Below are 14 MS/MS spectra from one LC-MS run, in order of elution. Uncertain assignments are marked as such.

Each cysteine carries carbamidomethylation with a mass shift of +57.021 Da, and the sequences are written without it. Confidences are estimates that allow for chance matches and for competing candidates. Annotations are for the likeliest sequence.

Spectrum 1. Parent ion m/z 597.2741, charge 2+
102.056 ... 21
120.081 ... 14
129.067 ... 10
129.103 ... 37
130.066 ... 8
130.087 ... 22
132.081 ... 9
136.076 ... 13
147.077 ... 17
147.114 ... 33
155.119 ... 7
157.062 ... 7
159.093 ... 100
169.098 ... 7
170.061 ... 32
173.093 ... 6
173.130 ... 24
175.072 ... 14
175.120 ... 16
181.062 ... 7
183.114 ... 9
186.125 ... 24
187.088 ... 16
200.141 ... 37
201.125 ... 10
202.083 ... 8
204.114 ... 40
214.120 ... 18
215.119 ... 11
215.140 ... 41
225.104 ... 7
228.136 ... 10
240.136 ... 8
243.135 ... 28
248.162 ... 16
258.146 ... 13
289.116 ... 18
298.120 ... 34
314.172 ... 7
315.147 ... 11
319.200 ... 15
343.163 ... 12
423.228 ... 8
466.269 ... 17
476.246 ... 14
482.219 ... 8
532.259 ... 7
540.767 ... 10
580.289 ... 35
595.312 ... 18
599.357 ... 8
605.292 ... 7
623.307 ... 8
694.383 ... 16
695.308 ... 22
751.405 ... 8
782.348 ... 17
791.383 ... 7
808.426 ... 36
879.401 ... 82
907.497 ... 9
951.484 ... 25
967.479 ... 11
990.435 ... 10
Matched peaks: Imm-W at 159.09 | y8 at 879.40 | y5 at 580.29 | b2-NH3 at 298.12 | y7 at 782.35 | y1 at 175.12 | Imm-F at 120.08 | b2 at 315.15 | y9-NH3 at 990.44
First choice: WQPSN[+0.9840]GNSFR (98%)
Error: +6.3 ppm | Bonds covered: 4 of 9 | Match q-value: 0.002 | Precursor neutral mass: 1192.534 Da

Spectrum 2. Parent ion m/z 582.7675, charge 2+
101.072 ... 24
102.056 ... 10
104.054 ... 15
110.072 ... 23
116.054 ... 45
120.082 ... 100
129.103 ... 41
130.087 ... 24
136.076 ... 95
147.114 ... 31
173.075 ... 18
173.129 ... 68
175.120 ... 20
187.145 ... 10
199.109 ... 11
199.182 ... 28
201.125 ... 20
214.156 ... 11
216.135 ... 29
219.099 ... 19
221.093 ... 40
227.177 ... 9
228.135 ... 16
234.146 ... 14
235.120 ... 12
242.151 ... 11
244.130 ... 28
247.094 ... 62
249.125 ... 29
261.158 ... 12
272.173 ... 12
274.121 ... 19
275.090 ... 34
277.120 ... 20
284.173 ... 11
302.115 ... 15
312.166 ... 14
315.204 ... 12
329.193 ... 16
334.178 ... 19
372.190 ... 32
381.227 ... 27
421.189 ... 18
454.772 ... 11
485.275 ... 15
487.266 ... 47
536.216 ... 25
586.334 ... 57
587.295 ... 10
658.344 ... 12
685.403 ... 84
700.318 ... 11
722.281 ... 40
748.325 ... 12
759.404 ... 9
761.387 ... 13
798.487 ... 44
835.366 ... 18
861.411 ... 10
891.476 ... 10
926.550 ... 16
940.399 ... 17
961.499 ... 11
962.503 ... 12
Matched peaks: none made
First choice: unidentified
Precursor neutral mass: 1163.520 Da

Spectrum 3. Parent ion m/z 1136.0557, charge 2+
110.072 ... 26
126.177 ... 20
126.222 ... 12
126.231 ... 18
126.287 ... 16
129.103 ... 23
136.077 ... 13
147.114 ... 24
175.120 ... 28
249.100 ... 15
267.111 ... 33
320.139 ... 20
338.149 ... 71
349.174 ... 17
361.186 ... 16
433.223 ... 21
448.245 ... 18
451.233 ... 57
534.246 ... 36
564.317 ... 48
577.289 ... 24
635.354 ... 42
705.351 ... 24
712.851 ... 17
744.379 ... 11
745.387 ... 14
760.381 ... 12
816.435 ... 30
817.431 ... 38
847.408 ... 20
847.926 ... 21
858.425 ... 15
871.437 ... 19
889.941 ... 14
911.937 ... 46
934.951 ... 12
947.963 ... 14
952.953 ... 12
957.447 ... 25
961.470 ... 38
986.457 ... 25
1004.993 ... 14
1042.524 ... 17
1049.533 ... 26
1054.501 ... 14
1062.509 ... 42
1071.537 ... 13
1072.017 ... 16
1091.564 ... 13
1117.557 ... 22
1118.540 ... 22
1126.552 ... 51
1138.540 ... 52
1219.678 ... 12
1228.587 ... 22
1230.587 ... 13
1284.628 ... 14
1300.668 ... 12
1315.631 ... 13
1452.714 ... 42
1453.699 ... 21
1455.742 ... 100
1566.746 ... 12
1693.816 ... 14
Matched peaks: precursor-H2O²⁺ at 1126.55 | b15²⁺ at 911.94 | b18²⁺ at 1062.51 | b16²⁺ at 961.47 | Imm-H at 110.07 | y16²⁺ at 957.45 | b8 at 986.46 | y1 at 147.11 | y5 at 577.29 | y6 at 705.35 | y1-H2O at 129.10 | b10 at 1228.59 | b14²⁺ at 847.41 | b7 at 871.44 | y4 at 448.25 | y9 at 1042.52 | y3 at 349.17 | b14 at 1693.82 | y11 at 1284.63 | b17²⁺ at 1004.99 | b11 at 1315.63 | b16-NH3²⁺ at 952.95
First choice: KLDNERDDLESHLQEVSDK at M+1 (99%)
Bonds covered: 11 of 18 | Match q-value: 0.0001 | Precursor neutral mass: 2270.097 Da (M+1 peak)

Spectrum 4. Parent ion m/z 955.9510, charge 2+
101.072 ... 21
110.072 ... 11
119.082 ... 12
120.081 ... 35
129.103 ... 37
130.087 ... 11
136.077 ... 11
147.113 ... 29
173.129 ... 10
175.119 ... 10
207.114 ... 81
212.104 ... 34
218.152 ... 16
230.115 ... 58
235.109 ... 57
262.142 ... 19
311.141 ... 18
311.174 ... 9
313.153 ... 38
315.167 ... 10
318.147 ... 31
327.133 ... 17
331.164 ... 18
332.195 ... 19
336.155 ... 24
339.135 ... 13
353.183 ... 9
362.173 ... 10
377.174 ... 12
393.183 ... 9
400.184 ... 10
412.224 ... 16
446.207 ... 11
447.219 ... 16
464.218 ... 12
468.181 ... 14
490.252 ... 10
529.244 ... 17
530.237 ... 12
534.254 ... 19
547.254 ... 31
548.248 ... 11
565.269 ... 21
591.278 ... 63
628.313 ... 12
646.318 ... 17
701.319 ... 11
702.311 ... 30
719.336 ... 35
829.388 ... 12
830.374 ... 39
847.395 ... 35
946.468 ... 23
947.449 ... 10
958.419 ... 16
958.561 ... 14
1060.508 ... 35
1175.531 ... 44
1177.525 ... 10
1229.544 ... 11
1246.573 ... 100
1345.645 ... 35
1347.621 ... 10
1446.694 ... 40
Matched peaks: y12 at 1246.57 | a2 at 207.11 | y6 at 591.28 | int TQ at 230.12 | b2 at 235.11 | y11 at 1175.53 | y14 at 1446.69 | y8-NH3 at 830.37 | int TQT-H2O at 313.15 | y1-H2O at 129.10 | y10 at 1060.51 | Imm-F at 120.08 | y7 at 719.34 | y13 at 1345.65 | y8 at 847.40 | int TQ-H2O at 212.10 | b3-H2O at 318.15 | b5-H2O at 547.25 | y7-NH3 at 702.31 | y1 at 147.11 | b3 at 336.16 | y9 at 946.47 | b5 at 565.27 | Imm-Q at 101.07 | y5 at 534.25 | y3 at 332.20 | int TQT at 331.16 | b6-H2O at 646.32 | y2 at 218.15 | y4 at 447.22 | b4 at 464.22 | y8-H2O at 829.39 | y12-NH3 at 1229.54 | b4-H2O at 446.21 | y7-H2O at 701.32 | y1-NH3 at 130.09 | y3-NH3 at 315.17 | int VADN at 400.18
First choice: SFTQTVADNVQQGSDNAK at M+1 (99%)
Bonds covered: 16 of 17 | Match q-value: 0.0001 | Precursor neutral mass: 1909.887 Da (M+1 peak)

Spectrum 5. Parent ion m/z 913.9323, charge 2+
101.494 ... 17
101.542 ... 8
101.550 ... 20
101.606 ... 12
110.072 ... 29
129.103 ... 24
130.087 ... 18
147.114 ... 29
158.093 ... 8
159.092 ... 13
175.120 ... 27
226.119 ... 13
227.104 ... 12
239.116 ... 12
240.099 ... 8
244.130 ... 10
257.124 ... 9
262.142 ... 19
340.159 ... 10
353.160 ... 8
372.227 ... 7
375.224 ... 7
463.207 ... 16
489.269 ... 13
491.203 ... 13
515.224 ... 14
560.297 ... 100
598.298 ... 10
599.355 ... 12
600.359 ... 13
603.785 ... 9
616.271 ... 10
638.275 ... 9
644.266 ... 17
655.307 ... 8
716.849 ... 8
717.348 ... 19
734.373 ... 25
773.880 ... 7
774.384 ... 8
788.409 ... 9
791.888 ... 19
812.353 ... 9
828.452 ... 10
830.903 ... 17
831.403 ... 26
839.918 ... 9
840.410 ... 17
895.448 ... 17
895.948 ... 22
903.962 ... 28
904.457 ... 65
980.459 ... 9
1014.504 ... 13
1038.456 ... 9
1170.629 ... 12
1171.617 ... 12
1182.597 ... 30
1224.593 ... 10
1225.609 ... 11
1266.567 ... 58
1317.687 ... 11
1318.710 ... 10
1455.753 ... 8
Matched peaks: y5 at 560.30 | b12 at 1266.57 | y11 at 1182.60 | y1 at 175.12 | y13²⁺ at 734.37 | y14²⁺ at 791.89 | b6 at 644.27 | b5 at 515.22 | y9 at 1014.50 | Imm-W at 159.09 | a6 at 616.27 | b8 at 812.35 | y7 at 788.41 | b10 at 1038.46 | y1-NH3 at 158.09
First choice: GGEDREPAPELDWGAAR at M+1 (99%)
Bonds covered: 8 of 16 | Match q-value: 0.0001 | Precursor neutral mass: 1825.850 Da (M+1 peak)

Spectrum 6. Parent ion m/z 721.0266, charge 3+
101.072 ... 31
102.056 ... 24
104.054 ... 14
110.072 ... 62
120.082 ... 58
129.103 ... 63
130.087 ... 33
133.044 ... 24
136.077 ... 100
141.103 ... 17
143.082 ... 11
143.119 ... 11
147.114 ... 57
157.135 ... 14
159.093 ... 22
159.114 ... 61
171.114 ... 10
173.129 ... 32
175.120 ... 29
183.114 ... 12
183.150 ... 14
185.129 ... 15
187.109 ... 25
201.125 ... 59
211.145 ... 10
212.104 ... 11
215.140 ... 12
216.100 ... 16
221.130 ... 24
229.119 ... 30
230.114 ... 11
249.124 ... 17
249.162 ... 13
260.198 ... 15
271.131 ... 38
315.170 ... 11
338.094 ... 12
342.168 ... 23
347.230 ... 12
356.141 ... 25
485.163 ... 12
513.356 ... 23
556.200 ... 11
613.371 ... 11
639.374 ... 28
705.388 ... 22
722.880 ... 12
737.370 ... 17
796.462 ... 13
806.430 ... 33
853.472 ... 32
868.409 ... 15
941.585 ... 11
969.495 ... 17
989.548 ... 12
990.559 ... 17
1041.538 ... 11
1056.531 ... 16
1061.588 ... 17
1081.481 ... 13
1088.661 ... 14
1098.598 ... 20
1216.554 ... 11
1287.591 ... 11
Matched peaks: Imm-Y at 136.08 | y1-H2O at 129.10 | a2 at 159.11 | y1 at 147.11 | y7 at 806.43 | y1-NH3 at 130.09 | Imm-Q at 101.07 | b2 at 187.11 | Imm-C(cam) at 133.04 | Imm-E at 102.06 | y6 at 705.39 | y8 at 969.50 | y9 at 1056.53 | y2 at 260.20 | y3 at 347.23 | y10 at 1216.55 | y11 at 1287.59 | int NSL at 315.17
First choice: SVNSLATSLACSYTTEQSLK at M+1 (98%)
Bonds covered: 10 of 19 | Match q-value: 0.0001 | Precursor neutral mass: 2160.058 Da (M+1 peak)

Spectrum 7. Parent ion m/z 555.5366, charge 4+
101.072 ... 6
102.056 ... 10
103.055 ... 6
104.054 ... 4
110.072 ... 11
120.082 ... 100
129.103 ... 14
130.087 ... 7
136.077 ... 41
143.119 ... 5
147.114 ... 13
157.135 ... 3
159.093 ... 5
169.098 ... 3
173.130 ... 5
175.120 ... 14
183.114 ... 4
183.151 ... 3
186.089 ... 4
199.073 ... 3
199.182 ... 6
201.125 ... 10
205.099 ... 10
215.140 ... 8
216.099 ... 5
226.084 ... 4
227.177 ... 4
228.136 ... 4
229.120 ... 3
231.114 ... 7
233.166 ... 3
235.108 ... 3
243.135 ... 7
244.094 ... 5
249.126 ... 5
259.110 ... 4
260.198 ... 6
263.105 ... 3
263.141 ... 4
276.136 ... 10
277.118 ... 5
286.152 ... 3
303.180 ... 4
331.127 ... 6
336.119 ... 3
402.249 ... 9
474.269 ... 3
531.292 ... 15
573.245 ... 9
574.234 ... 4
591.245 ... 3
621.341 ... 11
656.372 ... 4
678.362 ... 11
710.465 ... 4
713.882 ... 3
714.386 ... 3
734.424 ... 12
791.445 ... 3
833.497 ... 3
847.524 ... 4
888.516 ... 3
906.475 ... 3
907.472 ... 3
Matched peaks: Imm-F at 120.08 | Imm-Y at 136.08 | y1-H2O at 129.10 | y1 at 147.11 | Imm-H at 110.07 | int LS at 201.13 | Imm-E at 102.06 | b5 at 573.25 | a2 at 215.14 | y1-NH3 at 130.09 | b2 at 243.14 | Imm-Q at 101.07 | y2 at 260.20 | int IL-CO at 199.18 | int SQD at 331.13 | int LS-CO at 173.13 | int QD at 244.09 | int SQ at 216.10 | int LS-H2O at 183.11 | y6 at 710.47 | y7 at 847.52 | Imm-M at 104.05 | y11²⁺ at 656.37 | int IL at 227.18 | int FD at 263.11 | int DGY at 336.12 | y12²⁺ isotope at 714.39 | y12²⁺ at 713.88 | int FD-CO at 235.11
First choice: LESQDAFDGYMLHHLSILK at M+2 (90%)
Bonds covered: 8 of 18 | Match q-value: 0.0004 | Precursor neutral mass: 2218.117 Da (M+2 peak)

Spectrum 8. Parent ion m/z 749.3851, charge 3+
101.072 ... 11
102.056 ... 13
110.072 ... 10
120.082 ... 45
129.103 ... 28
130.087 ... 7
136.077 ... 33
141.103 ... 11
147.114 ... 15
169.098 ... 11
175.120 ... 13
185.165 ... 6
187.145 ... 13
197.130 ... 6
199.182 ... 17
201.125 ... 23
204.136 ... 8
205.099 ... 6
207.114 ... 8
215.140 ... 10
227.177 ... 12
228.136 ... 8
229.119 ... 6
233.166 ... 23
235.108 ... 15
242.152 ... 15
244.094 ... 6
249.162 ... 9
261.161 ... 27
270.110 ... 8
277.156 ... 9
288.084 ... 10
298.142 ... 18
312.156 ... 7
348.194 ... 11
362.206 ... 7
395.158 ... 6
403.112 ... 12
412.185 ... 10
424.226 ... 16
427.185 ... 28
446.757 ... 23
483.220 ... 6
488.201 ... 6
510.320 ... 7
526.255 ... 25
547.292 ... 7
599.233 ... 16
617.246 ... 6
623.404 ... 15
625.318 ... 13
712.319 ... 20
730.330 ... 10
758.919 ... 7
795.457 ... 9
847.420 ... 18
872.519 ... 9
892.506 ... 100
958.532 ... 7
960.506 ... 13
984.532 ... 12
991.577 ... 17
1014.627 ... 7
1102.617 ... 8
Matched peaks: y8 at 892.51 | int PAEE at 427.19 | int PAEEV at 526.26 | y8²⁺ at 446.76 | b7-H2O at 712.32 | int PAE at 298.14 | y9 at 991.58 | b6-H2O at 599.23 | y5 at 623.40 | Imm-E at 102.06 | y1 at 175.12 | b4 at 403.11 | Imm-H at 110.07 | b3 at 288.08 | b7 at 730.33 | y7 at 795.46 | int PGD at 270.11 | y4 at 510.32 | y14²⁺ at 758.92 | b6 at 617.25
First choice: N[+0.9840]GDDLTIPAEEVVPGDIVHVR (98%)
Error: +4.8 ppm | Bonds covered: 10 of 20 | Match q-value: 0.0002 | Precursor neutral mass: 2245.133 Da

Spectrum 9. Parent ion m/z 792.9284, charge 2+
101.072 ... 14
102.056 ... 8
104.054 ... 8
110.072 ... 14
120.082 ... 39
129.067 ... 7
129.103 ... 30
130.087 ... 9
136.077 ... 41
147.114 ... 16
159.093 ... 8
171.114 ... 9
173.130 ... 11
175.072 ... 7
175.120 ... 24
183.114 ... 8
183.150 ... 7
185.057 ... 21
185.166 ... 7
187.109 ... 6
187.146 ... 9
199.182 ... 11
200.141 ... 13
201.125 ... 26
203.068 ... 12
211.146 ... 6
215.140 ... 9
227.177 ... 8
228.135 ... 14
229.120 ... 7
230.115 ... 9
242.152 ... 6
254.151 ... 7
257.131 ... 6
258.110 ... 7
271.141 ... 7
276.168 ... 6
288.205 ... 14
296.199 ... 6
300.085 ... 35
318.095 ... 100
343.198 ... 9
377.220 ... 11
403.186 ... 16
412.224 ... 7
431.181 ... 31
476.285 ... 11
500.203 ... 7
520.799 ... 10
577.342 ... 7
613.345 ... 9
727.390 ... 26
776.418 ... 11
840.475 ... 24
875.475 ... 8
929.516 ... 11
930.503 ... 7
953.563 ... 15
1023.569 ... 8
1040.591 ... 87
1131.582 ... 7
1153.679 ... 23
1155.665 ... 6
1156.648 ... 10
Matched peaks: b3 at 318.10 | y9 at 1040.59 | b3-H2O at 300.09 | b4 at 431.18 | int IS at 201.13 | y6 at 727.39 | y7 at 840.48 | y1 at 175.12 | y10 at 1153.68 | b2-H2O at 185.06 | a4 at 403.19 | y8 at 953.56 | Imm-H at 110.07 | int LN at 228.14 | int LN-CO at 200.14 | b2 at 203.07 | y3 at 377.22 | y4 at 476.29 | int IS-CO at 173.13 | int LI-CO at 199.18 | y9²⁺ at 520.80 | y5 at 613.35 | int LI at 227.18 | int IS-H2O at 183.11 | y9-NH3 at 1023.57 | int DL at 229.12 | y10²⁺ at 577.34 | a2 at 175.07 | y7-NH3²⁺ at 412.22 | y2 at 276.17
First choice: DSDLISLLNHVTTR at M+1 (99%)
Bonds covered: 12 of 13 | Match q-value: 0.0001 | Precursor neutral mass: 1583.842 Da (M+1 peak)

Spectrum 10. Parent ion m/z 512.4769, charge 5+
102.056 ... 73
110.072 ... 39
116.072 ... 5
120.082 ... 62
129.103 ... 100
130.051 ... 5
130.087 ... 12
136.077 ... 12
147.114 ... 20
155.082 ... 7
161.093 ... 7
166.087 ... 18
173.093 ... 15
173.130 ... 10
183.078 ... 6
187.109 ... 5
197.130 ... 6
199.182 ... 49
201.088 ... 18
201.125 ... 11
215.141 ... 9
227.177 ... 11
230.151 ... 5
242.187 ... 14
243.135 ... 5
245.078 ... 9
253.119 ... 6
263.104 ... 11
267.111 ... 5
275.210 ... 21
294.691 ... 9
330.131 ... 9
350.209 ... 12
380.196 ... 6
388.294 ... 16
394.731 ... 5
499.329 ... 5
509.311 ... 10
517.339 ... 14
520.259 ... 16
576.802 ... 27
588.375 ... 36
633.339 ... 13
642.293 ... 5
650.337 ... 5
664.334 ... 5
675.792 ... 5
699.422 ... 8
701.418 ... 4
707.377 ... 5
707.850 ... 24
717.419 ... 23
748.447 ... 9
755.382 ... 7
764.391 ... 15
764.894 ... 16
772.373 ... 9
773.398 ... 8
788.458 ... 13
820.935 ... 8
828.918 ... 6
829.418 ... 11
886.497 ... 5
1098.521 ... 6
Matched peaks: y1-H2O at 129.10 | Imm-E at 102.06 | Imm-F at 120.08 | a2 at 199.18 | Imm-H at 110.07 | y5 at 588.38 | y6 at 717.42 | y2 at 275.21 | y1 at 147.11 | int EA at 201.09 | y3 at 388.29 | int EA-CO at 173.09 | y4 at 517.34 | int LK at 242.19 | b11²⁺ at 633.34 | y7 at 788.46 | y1-NH3 at 130.09 | y6-H2O²⁺ at 350.21 | b2 at 227.18 | int FD at 263.10 | int LS at 201.13 | int LS-CO at 173.13 | int EI-CO at 215.14 | int EAE at 330.13 | int DE at 245.08 | y5²⁺ at 294.69 | b14²⁺ at 820.94 | int EA-H2O at 183.08 | int LHE at 380.20 | b8 at 886.50 | y4-H2O at 499.33 | int TK at 230.15 | int HE at 267.11 | int EI at 243.14 | y7²⁺ at 394.73
First choice: ILSTKDEVLHEIFDEAEAELKK at M+1 (99%)
Bonds covered: 11 of 21 | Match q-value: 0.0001 | Precursor neutral mass: 2557.348 Da (M+1 peak)

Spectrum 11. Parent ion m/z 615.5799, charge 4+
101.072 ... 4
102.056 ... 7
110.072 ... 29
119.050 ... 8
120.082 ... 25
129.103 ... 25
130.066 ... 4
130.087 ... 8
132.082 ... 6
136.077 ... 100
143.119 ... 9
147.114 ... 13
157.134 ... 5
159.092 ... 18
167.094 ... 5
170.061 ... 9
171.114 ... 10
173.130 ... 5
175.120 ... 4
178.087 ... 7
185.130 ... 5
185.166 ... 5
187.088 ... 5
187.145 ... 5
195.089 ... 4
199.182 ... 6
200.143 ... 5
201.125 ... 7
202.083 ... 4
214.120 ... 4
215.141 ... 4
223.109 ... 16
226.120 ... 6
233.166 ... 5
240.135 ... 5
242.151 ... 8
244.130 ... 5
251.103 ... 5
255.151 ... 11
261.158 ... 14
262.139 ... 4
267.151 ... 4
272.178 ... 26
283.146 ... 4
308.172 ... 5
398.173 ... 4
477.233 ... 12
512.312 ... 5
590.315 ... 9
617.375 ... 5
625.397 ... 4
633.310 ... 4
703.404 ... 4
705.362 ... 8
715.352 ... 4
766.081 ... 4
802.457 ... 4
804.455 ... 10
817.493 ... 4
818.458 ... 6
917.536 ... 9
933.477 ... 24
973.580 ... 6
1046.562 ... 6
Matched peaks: Imm-Y at 136.08 | Imm-H at 110.07 | y1-H2O at 129.10 | a2 at 223.11 | y2 at 261.16 | y1 at 147.11 | y4 at 477.23 | y7 at 804.46 | y5 at 590.32 | y8 at 917.54 | y1-NH3 at 130.09 | Imm-E at 102.06 | b2 at 251.10 | y2-NH3 at 244.13 | y3-NH3²⁺ at 187.09 | int LGH at 308.17 | y6 at 703.40 | Imm-Q at 101.07
First choice: YSNEEKEQLLGHILTILSENK at M+1 (90%)
Bonds covered: 8 of 20 | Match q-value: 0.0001 | Precursor neutral mass: 2458.290 Da (M+1 peak)

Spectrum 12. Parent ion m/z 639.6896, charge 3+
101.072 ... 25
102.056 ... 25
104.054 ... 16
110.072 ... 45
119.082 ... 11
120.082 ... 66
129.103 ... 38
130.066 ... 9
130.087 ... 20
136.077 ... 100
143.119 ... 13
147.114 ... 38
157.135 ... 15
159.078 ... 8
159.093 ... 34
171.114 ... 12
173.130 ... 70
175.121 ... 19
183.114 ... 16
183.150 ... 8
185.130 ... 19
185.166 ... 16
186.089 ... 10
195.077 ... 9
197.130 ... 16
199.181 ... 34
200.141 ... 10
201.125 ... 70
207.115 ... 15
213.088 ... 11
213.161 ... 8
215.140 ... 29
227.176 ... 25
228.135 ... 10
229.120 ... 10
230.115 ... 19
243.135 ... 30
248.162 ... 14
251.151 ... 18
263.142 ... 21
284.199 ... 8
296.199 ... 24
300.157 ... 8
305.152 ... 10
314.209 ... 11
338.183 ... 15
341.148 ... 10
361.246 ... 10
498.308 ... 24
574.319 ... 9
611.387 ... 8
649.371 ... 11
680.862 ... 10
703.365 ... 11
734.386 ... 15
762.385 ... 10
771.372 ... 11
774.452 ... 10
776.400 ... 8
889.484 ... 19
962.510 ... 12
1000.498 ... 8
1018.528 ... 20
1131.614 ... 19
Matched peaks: Imm-Y at 136.08 | a2 at 173.13 | b2 at 201.13 | Imm-H at 110.07 | y1 at 147.11 | y1-H2O at 129.10 | int IL-CO at 199.18 | int LE at 243.14 | int LT at 215.14 | Imm-E at 102.06 | int IL at 227.18 | Imm-Q at 101.07 | b3-H2O at 296.20 | y4 at 498.31 | y1-NH3 at 130.09 | y8 at 1018.53 | int TQ at 230.12 | y7 at 889.48 | y9 at 1131.61 | int LH at 251.15 | b2-H2O at 183.11 | int LT-H2O at 197.13 | y2 at 248.16 | b3 at 314.21 | y11²⁺ at 680.86 | y6 at 774.45 | y3 at 361.25 | y5 at 611.39
First choice: LSILETQLEDYLHLTK at M+1 (99%)
Bonds covered: 12 of 15 | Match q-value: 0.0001 | Precursor neutral mass: 1916.047 Da (M+1 peak)

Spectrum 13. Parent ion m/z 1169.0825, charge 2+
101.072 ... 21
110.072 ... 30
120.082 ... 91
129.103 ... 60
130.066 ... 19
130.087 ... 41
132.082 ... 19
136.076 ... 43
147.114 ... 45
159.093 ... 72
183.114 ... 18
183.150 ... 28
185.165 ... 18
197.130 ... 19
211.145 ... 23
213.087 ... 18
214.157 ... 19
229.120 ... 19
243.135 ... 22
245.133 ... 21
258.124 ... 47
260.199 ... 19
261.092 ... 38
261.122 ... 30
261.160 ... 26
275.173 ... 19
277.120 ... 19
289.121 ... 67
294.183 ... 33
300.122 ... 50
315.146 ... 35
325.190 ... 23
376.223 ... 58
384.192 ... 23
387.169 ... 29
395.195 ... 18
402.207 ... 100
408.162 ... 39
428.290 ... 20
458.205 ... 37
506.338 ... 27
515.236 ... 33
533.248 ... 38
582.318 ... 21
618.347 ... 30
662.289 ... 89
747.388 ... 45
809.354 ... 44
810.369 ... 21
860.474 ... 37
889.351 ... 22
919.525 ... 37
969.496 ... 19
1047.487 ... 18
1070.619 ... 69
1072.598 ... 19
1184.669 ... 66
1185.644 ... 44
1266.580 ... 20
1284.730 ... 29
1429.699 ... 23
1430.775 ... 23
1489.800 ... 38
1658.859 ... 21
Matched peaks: Imm-F at 120.08 | Imm-W at 159.09 | y9 at 1070.62 | y10 at 1184.67 | y1-H2O at 129.10 | y3 at 376.22 | b2 at 258.12 | y6 at 747.39 | y1 at 147.11 | y1-NH3 at 130.09 | y7 at 860.47 | b3 at 315.15 | y5 at 618.35 | int NPI at 325.19 | y12 at 1430.78 | b8-NH3 at 889.35 | Imm-Q at 101.07 | int PILEE at 582.32 | y14 at 1658.86 | y2 at 275.17
First choice: WAGFESNNFVNPILEEITQK at M+1 (65%); alternatively WAGFESNNFVN[+0.9840]PILEEITQK (15%); alternatively WAGFESNN[+0.9840]FVNPILEEITQK (10%); alternatively WAGFESN[+0.9840]NFVNPILEEITQK (5%)
The extra dalton could be deamidation or an isotope peak.
Precursor neutral mass: 2336.150 Da (M+1 peak)

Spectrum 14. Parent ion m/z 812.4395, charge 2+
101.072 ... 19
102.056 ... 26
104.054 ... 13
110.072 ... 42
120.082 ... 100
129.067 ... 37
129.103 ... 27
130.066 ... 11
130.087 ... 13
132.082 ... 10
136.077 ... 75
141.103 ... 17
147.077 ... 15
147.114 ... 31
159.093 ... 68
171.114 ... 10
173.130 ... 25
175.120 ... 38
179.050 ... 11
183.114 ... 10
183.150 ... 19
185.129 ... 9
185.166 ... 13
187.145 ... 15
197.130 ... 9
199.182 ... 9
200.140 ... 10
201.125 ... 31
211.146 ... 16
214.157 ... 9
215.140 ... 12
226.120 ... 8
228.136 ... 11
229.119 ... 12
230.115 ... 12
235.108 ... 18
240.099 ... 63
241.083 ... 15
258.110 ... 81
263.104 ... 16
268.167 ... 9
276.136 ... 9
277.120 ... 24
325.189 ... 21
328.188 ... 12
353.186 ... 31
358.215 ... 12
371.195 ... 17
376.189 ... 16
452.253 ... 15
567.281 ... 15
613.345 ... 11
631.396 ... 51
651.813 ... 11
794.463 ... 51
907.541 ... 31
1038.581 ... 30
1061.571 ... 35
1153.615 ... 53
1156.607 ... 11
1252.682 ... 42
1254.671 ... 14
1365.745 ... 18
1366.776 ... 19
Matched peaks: Imm-F at 120.08 | b2 at 258.11 | Imm-Y at 136.08 | b2-H2O at 240.10 | y9 at 1153.62 | y5 at 631.40 | y6 at 794.46 | y10 at 1252.68 | y1 at 175.12 | y7 at 907.54 | b3-H2O at 353.19 | y8 at 1038.58 | a1 at 102.06 | int PL-CO at 183.15 | Imm-Q at 101.07 | b3 at 371.20 | int PL at 211.15 | b2-NH3 at 241.08 | b5-H2O at 567.28 | b4-H2O at 452.25 | Imm-M at 104.05 | a2 at 230.12 | int IVD at 328.19 | int PLF at 358.22
First choice: EQIVDMLYPLFVR at M+1 (99%)
Bonds covered: 8 of 12 | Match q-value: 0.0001 | Precursor neutral mass: 1622.864 Da (M+1 peak)

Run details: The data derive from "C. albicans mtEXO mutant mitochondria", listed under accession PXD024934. Organism of origin: Candida albicans. Recorded for this sample: material: isolated mitochondria; extract: FASP trypsin digest. Digest: trypsin. Instrument used: LTQ Orbitrap Elite. Fragmentation used: HCD.